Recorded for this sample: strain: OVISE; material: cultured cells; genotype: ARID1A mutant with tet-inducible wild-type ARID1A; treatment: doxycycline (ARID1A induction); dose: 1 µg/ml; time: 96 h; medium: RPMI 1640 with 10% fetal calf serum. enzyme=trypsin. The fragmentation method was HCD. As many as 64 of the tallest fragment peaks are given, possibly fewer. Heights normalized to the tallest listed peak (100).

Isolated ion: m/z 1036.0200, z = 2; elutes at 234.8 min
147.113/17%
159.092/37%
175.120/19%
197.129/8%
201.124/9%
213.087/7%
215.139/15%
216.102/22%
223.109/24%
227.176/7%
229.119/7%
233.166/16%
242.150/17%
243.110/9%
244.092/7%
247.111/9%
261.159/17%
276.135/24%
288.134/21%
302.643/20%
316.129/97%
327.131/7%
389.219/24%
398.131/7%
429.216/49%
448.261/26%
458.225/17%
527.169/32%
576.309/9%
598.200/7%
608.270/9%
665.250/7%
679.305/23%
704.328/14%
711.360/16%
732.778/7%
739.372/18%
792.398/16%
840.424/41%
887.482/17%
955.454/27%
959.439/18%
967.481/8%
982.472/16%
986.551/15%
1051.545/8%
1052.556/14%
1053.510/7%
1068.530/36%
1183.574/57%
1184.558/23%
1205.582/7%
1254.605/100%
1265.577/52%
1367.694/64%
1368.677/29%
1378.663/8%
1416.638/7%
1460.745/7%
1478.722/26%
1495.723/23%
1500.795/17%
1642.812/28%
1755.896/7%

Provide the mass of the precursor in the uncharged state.
The expression (m/z − 1.00728) × 2 evaluates to 2070.025 Da.

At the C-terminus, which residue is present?
K = lysine.

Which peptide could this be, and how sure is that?
WELFQLADLDTYQGMLK
Confidence: 99%

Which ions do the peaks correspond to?
y1 at 147.113, immonium W at 159.092, internal-DL-CO at 201.124, internal-DL at 229.119, internal-LF-CO at 233.166, internal-QL at 242.150, internal-LF at 261.159, internal-FQ at 276.135, a2 at 288.134, b2 at 316.129, internal-LFQ at 389.219, b3 at 429.216, y4 at 448.261, y5 at 576.309, b5 at 704.328, y6 at 739.372, y7 at 840.424, y8 at 955.454, y9 at 1068.530, y10 at 1183.574, y11 at 1254.605, y12 at 1367.694, y13-NH3 at 1478.722, b12 at 1495.723, y14 at 1642.812, y15 at 1755.896

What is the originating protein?
Protein salvador homolog 1 (SAV1, Q9H4B6), residues 324 to 340.

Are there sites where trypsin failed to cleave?
No.

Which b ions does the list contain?
b2, b3, b5 and b12.

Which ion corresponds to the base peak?
The annotation at m/z 1254.605 is y11, which stands for the last 11 residues (ADLDTYQGMLK), charge 1+.